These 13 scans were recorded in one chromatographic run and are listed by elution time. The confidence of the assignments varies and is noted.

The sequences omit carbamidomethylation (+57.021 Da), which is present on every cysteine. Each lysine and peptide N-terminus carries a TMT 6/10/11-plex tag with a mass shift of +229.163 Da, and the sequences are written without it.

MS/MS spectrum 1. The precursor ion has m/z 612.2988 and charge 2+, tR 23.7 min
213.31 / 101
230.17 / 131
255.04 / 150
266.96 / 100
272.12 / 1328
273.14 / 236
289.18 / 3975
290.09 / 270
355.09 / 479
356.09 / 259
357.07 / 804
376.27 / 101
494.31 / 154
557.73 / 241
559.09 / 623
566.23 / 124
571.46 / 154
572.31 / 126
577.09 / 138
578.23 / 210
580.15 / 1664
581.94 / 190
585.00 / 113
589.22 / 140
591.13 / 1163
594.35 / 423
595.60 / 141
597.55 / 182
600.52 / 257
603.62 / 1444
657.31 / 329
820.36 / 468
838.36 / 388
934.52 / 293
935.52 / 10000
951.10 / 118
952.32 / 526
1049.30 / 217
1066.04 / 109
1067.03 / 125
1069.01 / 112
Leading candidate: TYYYN(deam)NR (0.95)
Peak labels: 289.18 [y2] | 494.31 [b2] | 657.31 [b3] | 820.36 [b4] | 935.52 [b5] | 272.12 [y2-NH3] | 603.62 [precursor-H2O++]

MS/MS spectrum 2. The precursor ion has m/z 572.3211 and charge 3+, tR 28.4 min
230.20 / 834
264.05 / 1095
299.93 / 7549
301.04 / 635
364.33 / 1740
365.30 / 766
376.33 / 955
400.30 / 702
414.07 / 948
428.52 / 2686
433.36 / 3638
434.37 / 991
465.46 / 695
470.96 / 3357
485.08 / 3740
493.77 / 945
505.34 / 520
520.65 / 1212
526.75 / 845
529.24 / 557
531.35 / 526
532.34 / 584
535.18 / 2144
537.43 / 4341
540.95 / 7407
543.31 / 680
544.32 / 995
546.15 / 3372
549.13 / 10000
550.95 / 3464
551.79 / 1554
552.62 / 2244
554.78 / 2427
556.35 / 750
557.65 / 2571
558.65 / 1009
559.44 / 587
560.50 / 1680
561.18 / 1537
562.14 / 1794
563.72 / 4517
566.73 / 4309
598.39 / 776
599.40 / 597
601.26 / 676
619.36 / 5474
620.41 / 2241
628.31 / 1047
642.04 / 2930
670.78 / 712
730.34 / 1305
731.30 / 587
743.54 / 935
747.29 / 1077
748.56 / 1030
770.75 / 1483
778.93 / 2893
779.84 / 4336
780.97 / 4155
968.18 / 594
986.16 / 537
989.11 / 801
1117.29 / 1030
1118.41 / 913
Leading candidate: RPDQ(deam)QLQGEGK (0.75); RPDQQ(deam)LQGEGK (0.15)
The site of the modification is ambiguous.
Peak labels, taking the likeliest candidate: 376.33 [y1] | 433.36 [y2] | 562.14 [y3] | 619.36 [y4] | 747.29 [y5] | 598.39 [b3] | 299.93 [b3++] | 364.33 [b4++] | 428.52 [b5++] | 485.08 [b6++] | 549.13 [b7++] | 642.04 [b9++] | 544.32 [y3-H2O] | 601.26 [y4-H2O] | 730.34 [y5-NH3] | 566.73 [precursor-H2O+++] | 434.37 [y2 iso1] | 620.41 [y4 iso1] | 731.30 [y5-NH3 iso1]

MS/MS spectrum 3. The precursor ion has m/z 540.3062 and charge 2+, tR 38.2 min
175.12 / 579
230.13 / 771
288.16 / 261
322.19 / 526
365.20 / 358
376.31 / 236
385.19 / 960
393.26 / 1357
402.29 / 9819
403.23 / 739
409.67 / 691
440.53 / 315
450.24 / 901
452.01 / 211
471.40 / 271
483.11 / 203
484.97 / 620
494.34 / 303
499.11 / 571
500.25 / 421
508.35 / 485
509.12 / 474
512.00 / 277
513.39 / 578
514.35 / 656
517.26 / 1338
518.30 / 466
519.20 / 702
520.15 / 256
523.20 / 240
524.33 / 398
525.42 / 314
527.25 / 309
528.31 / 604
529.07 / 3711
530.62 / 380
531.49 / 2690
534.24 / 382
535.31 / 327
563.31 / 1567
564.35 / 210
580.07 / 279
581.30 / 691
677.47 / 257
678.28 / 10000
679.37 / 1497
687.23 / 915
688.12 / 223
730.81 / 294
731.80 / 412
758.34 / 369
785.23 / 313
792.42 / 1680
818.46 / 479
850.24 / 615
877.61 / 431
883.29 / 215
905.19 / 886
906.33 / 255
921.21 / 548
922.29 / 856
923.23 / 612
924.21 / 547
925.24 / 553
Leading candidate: YGIN(deam)NIR (0.99)
Peak labels: 175.12 [y1] | 288.16 [y2] | 402.29 [y3] | 517.26 [y4] | 687.23 [y6] | 393.26 [b1] | 450.24 [b2] | 563.31 [b3] | 678.28 [b4] | 792.42 [b5] | 385.19 [y3-NH3] | 365.20 [a1] | 531.49 [precursor-H2O++] | 403.23 [y3 iso1] | 518.30 [y4 iso1] | 564.35 [b3 iso1] | 679.37 [b4 iso1] | 688.12 [y6 iso1]

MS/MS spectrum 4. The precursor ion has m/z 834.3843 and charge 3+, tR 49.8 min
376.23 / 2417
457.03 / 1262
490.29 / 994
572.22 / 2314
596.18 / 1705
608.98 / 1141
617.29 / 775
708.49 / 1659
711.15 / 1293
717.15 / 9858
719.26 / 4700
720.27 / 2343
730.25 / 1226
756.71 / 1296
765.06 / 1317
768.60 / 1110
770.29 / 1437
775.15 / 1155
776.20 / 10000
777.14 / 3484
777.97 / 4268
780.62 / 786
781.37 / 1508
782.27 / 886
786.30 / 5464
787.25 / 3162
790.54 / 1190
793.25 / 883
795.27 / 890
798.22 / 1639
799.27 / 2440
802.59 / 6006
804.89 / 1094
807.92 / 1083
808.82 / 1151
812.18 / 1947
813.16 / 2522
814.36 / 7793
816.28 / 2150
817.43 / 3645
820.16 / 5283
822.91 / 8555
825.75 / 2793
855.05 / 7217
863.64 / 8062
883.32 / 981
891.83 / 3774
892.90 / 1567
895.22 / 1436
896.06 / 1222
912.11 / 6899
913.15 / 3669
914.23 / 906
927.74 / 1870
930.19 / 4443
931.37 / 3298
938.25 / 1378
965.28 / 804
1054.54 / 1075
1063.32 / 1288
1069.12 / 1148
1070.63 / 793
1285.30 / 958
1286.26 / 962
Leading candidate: GGGGNFGPGPGSN(deam)FRGGSDGYGSGR (0.70); GGGGNFGPGPGSNFR(cit)GGSDGYGSGR (0.10)
The site of the modification is ambiguous.
Peak labels, taking the likeliest candidate: 376.23 [y4] | 596.18 [y6] | 711.15 [y7] | 798.22 [y8] | 855.05 [y9] | 912.11 [y10] | 786.30 [y16++] | 863.64 [y18++] | 891.83 [y19++] | 965.28 [y20++] | 572.22 [b5] | 719.26 [b6] | 776.20 [b7] | 930.19 [b9] | 1286.26 [b13] | 717.15 [b14++] | 795.27 [b15++] | 1063.32 [b21++] | 895.22 [y10-NH3] | 1054.54 [b21-H2O++] | 720.27 [b6 iso1] | 777.14 [b7 iso1] | 913.15 [y10 iso1] | 931.37 [b9 iso1]

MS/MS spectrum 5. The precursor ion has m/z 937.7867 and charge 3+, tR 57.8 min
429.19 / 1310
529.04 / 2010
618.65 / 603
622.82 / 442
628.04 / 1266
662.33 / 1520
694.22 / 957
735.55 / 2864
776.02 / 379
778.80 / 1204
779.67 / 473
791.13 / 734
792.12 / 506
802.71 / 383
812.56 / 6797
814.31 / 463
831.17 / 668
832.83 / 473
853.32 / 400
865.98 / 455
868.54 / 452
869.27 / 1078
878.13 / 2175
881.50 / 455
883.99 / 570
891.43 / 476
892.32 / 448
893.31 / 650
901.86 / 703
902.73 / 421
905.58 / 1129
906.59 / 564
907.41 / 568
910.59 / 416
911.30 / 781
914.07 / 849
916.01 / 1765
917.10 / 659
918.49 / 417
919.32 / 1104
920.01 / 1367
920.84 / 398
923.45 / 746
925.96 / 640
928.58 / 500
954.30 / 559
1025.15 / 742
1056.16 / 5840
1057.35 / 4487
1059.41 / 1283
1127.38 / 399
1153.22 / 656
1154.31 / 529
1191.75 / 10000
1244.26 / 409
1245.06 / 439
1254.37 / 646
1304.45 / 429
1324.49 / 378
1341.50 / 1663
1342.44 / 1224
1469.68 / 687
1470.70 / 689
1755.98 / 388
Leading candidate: QQAAYYAQTSPQGMPQHPPAPQGQ picked at isotope +1 (0.80)
Peak labels: 429.19 [y4] | 694.22 [y7] | 831.17 [y8] | 1056.16 [y10] | 1244.26 [y12] | 622.82 [y12++] | 735.55 [y14++] | 778.80 [y15++] | 893.31 [y17++] | 1127.38 [y21++] | 628.04 [b4] | 791.13 [b5] | 954.30 [b6] | 1025.15 [b7] | 1153.22 [b8] | 1254.37 [b9] | 1341.50 [b10] | 812.56 [b13++] | 878.13 [b14++] | 1059.41 [b17++] | 1191.75 [b20++] | 529.04 [a3] | 869.27 [b14-H2O++ or b14-NH3++] | 920.01 [y18-H2O++ or y18-NH3++] | 1057.35 [y10 iso1] | 1154.31 [b8 iso1] | 1342.44 [b10 iso1]

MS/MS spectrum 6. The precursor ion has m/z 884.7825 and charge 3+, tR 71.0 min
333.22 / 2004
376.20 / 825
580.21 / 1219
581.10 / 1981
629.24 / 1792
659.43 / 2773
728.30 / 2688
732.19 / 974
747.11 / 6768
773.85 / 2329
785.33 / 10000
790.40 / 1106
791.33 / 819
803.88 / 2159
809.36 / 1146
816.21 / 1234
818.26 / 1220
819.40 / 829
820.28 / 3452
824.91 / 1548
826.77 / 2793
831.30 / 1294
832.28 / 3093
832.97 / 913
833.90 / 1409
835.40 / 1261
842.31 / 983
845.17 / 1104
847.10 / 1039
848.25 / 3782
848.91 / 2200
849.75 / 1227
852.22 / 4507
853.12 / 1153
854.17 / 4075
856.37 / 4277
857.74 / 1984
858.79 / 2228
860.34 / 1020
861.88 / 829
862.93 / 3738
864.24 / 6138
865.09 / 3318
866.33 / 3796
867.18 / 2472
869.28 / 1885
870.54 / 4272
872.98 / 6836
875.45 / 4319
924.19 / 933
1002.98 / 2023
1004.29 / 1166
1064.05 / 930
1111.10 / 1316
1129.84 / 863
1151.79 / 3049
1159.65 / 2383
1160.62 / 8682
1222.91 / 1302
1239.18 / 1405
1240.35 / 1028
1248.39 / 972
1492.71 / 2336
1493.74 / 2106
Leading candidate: FGTLGSRPGQFDRPAGVACDASR picked at isotope +1 (0.90)
Peak labels: 333.22 [y3] | 835.40 [y8] | 1159.65 [y11] | 580.21 [y11++] | 803.88 [y15++] | 852.22 [y16++] | 1492.71 [b12] | 747.11 [b12++] | 824.91 [b13++] | 773.85 [b20+++] | 1239.18 [b22++] | 818.26 [y8-NH3] | 819.40 [y8-NH3 iso1] | 1493.74 [b12 iso1]

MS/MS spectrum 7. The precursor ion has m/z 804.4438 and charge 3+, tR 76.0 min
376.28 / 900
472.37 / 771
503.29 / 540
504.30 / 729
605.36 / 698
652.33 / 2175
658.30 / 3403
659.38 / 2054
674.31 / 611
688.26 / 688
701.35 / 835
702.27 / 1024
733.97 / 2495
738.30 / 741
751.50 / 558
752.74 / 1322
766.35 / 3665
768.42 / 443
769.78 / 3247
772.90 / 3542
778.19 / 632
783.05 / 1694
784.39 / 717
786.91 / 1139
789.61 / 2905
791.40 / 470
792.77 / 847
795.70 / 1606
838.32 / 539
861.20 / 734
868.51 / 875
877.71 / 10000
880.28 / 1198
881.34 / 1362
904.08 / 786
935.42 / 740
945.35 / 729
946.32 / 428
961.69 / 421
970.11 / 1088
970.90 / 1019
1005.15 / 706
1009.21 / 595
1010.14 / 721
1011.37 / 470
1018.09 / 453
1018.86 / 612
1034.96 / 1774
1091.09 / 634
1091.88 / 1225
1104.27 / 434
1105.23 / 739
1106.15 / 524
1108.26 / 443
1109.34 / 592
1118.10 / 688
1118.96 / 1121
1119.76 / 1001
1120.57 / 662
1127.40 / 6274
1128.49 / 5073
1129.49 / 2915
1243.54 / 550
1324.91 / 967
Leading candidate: LEADGTEKVEGSMTQK picked at isotope +1 (0.98)
Peak labels: 376.28 [y1] | 504.30 [y2] | 605.36 [y3] | 880.28 [y6] | 970.11 [y14++] | 1034.96 [y15++] | 472.37 [b2] | 658.30 [b4] | 652.33 [b8++] | 701.35 [b9++] | 766.35 [b10++] | 1018.09 [b15++]

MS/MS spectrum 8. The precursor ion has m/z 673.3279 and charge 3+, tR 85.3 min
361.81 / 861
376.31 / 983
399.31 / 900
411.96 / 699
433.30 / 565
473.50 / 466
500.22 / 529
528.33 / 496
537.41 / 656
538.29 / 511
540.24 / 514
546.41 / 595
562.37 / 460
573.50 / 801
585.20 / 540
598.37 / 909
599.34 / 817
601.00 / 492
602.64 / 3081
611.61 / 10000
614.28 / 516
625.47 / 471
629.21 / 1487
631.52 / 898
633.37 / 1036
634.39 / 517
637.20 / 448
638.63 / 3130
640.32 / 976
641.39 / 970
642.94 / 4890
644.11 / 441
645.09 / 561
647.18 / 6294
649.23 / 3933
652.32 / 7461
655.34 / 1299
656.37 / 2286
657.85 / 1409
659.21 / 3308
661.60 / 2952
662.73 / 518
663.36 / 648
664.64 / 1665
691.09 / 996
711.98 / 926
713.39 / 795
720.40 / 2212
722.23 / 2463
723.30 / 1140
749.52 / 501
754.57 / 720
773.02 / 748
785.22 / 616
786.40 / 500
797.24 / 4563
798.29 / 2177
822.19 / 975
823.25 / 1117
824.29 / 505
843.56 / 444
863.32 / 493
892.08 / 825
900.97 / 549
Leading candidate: FYQEPN(deam)GETPSSLYR (0.90)
Peak labels: 722.23 [y6] | 361.81 [y6++] | 823.25 [y7] | 611.61 [y11++] | 540.24 [b2] | 797.24 [b4] | 598.37 [b8++] | 649.23 [b9++] | 723.30 [y6 iso1] | 798.29 [b4 iso1] | 824.29 [y7 iso1]

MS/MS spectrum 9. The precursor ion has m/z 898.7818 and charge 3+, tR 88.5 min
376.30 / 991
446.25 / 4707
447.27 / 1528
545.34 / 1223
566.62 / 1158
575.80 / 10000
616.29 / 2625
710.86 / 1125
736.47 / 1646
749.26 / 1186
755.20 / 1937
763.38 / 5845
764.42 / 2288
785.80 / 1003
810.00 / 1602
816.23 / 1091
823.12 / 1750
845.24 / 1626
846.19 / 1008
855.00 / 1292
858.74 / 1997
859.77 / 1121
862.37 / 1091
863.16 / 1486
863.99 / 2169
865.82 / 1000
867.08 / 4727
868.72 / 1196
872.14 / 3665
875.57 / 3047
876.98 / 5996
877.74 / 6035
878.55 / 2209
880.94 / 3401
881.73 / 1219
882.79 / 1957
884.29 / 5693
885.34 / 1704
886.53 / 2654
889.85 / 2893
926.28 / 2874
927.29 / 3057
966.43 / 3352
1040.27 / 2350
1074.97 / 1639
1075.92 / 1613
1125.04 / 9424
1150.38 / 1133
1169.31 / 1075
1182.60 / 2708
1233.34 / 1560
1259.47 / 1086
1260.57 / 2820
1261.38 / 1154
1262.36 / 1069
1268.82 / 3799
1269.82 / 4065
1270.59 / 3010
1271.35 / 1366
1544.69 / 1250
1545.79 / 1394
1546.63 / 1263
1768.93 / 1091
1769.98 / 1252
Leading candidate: TDVAFYPNYEDCQTVEKR picked at isotope +1 (0.35); TDVAFYPNYEDCQ(deam)TVEKR (0.25)
Either deamidation, or the instrument picked a heavier isotope.
Peak labels, taking the likeliest candidate: 575.80 [y7++] | 884.29 [y12++] | 966.43 [y13++] | 1074.97 [y15++] | 1125.04 [y16++] | 446.25 [b2] | 545.34 [b3] | 616.29 [b4] | 763.38 [b5] | 926.28 [b6] | 1544.69 [b11] | 1260.57 [b17++] | 875.57 [y12-H2O++] | 447.27 [b2 iso1] | 764.42 [b5 iso1] | 1545.79 [b11 iso1]

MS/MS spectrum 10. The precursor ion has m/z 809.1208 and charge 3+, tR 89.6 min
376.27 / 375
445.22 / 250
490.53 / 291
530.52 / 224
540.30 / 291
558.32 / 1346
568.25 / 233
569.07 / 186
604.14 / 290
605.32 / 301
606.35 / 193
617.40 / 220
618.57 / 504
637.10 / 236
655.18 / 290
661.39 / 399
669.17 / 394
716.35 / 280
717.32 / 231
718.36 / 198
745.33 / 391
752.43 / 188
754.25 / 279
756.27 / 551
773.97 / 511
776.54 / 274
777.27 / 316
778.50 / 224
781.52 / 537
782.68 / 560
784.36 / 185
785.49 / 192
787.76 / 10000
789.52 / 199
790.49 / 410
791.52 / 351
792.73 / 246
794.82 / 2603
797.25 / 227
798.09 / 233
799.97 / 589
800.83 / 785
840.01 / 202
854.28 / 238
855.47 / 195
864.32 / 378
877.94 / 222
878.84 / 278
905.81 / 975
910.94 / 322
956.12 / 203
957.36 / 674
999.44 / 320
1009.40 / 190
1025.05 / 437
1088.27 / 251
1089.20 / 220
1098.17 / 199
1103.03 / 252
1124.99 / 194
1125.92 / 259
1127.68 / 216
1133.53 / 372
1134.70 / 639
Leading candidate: IFDNM(ox)KLPEQQTEK picked at isotope +1 (0.30)
Peak labels: 376.27 [y1] | 605.32 [b3] | 1025.05 [b13++]

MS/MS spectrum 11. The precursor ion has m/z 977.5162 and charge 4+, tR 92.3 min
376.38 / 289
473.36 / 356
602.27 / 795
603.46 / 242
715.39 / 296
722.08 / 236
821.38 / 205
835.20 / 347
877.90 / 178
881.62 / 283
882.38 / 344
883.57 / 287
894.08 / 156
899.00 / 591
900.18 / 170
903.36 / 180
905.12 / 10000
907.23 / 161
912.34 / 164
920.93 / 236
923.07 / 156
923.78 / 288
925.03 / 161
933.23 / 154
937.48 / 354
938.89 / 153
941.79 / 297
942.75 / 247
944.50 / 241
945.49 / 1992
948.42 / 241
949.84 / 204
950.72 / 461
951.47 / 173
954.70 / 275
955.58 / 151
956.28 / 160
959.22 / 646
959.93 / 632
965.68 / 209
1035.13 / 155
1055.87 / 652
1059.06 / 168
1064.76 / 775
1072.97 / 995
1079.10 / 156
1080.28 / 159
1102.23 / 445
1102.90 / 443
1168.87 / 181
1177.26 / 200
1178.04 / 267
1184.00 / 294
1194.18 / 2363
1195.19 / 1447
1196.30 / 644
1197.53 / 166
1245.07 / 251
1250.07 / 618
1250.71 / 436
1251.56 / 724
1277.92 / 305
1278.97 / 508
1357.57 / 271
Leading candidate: EANNYEEDPNKPTSWTENQAGKIPEK picked at isotope +1 (0.80)
Peak labels: 376.38 [y1] | 715.39 [y4] | 722.08 [y9++] | 1251.56 [y16++] | 905.12 [y18+++] | 821.38 [b5] | 1072.97 [y5 or y15++]

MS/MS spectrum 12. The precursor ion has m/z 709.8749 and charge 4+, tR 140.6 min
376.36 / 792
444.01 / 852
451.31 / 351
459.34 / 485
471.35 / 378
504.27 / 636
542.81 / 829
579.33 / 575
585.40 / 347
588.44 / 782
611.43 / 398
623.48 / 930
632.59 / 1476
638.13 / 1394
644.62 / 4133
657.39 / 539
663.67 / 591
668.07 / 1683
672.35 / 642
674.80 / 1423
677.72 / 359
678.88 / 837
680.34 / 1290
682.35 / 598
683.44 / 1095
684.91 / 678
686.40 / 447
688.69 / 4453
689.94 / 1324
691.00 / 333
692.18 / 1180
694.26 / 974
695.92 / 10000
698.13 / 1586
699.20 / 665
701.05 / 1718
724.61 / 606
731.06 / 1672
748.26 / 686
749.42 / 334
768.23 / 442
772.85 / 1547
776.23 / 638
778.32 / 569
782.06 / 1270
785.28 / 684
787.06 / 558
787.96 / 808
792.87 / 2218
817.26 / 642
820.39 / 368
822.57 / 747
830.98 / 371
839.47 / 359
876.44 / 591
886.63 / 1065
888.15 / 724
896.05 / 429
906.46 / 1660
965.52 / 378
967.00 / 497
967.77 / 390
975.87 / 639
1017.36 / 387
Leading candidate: QVQSLTCEVDALKGTN(deam)ESLER (0.90)
Peak labels: 504.27 [y4] | 748.26 [y6] | 906.46 [y8] | 632.59 [y9++] | 688.69 [y10++] | 724.61 [y11++] | 782.06 [y12++] | 896.05 [y14++] | 585.40 [b3] | 672.35 [b4] | 886.63 [b6] | 444.01 [b6++] | 731.06 [b11++] | 749.42 [y6 iso1]

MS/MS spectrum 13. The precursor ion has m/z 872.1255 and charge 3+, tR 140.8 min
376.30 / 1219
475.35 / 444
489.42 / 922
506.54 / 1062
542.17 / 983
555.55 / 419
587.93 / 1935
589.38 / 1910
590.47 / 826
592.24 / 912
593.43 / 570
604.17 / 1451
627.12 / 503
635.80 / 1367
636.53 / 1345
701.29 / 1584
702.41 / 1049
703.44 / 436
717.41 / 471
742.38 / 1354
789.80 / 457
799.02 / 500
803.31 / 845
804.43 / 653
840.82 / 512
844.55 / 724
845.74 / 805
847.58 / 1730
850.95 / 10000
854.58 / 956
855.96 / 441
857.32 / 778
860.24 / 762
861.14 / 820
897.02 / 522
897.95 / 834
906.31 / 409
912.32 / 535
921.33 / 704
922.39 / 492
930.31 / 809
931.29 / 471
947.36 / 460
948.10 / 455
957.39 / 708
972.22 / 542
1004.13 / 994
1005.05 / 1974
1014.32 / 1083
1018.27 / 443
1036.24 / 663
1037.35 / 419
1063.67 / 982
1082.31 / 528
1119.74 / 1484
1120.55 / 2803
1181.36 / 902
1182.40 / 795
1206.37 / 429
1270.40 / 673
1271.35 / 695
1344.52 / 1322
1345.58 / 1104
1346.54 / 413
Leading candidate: NEDIPNVAVYPHN(deam)GM(ox)IDLK (0.95)
Peak labels: 376.30 [y1] | 489.42 [y2] | 604.17 [y3] | 921.33 [y6] | 1036.24 [y7] | 1270.40 [y9] | 635.80 [y9++] | 957.39 [y15++] | 1014.32 [y16++] | 587.93 [b3] | 701.29 [b4] | 912.32 [b6] | 1082.31 [b8] | 1181.36 [b9] | 1344.52 [b10] | 789.80 [b12++] | 847.58 [b13++] | 1063.67 [b17++] | 1119.74 [b18++] | 1005.05 [y16-H2O++] | 922.39 [y6 iso1] | 1037.35 [y7 iso1] | 1182.40 [b9 iso1] | 1345.58 [b10 iso1]

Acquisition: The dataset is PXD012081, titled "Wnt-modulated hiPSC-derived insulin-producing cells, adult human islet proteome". In terms of species, the sample is from Homo sapiens. The study tests whether modulating Wnt signalling (WNT3A, WNT4, WNT5A, WNT5B, WNT5A plus WNT5B, or the tankyrase inhibitor G007-LK) helps hiPSC-derived stage 7 insulin-producing cells mature toward adult human islets. Cells from three hiPSC lines at stages S6, S7 day 7, S7 day 14 and Wnt-modulated S7 cells, together with pooled adult human islets, were compared by TMT 11-plex global proteomics. Each LC-MS run is one basic-pH fraction of a multiplexed pool, so each run holds all conditions. Cells and islets lysed, FASP digestion, TMT 11-plex labelling, offline basic pH reversed-phase fractionation into 12 fractions; nanoLC (Accucore C18, 2.5 h gradient) on Orbitrap Fusion with multi-notch SPS-MS3 quantification. The sample: run type: fraction series; material: hiPSC-derived pancreatic endocrine cells and adult pancreatic islets (mixed in TMT pool); extract: basic pH reversed-phase peptide fraction. Proteins were cut into peptides with trypsin. The peptide ions were fragmented by CID; the mass spectrometer was Orbitrap Fusion. MS2 resolution: low (0.5 m/z tolerance).